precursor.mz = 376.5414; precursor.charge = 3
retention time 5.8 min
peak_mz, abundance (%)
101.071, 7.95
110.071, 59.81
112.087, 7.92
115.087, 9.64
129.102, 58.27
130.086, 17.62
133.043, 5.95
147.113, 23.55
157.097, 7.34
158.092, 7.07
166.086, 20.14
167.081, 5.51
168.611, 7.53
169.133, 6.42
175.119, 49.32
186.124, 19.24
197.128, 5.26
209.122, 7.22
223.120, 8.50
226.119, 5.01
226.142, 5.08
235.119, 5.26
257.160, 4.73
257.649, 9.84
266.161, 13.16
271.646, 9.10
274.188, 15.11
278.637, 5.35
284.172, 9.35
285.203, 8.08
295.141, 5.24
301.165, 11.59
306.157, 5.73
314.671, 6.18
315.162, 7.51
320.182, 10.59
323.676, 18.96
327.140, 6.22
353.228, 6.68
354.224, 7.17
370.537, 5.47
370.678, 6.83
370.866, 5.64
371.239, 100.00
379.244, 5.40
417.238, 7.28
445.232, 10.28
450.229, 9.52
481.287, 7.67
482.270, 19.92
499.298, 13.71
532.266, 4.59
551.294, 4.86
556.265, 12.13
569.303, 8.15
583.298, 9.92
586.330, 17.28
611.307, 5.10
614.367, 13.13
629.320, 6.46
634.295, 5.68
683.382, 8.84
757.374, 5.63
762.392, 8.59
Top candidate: RKC(+57.02)PSQPVR [0.99]
Elemental formula: C46H82N18O13S
Precursor error: -0.5 ppm
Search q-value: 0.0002
Protein's organism: Homo sapiens
Observed mass: 1126.602 Da
Matched peaks: 101.071 -> immonium Q, 112.087 -> immonium R-NH3, 133.043 -> immonium C(cam), 158.092 -> y1-NH3, 169.133 -> PV-CO internal, 175.119 -> y1, 186.124 -> y3^2, 197.128 -> PV internal, 223.120 -> b3^2, 226.119 -> QP internal, 257.160 -> y2-NH3, 271.646 -> b4^2, 274.188 -> y2, 285.203 -> b2, 306.157 -> b5-H2O^2, 315.162 -> b5^2, 353.228 -> y3-H2O, 370.537 -> precursor-H2O^3, 370.678 -> b6-NH3^2, 370.866 -> precursor-NH3^3, 371.239 -> y3, 417.238 -> a3, 445.232 -> b3, 481.287 -> y4-H2O, 482.270 -> y4-NH3, 499.298 -> y4, 569.303 -> y5-NH3, 586.330 -> y5, 611.307 -> b5-H2O, 629.320 -> b5, 683.382 -> y6, 757.374 -> b6

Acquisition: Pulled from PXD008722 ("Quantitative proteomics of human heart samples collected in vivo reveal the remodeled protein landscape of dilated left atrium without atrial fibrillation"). Biological source: Homo sapiens. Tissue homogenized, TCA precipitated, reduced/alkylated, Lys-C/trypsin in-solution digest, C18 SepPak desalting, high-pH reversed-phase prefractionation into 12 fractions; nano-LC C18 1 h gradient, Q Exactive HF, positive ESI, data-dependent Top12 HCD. Digestion: trypsin. The fragmentation method was HCD.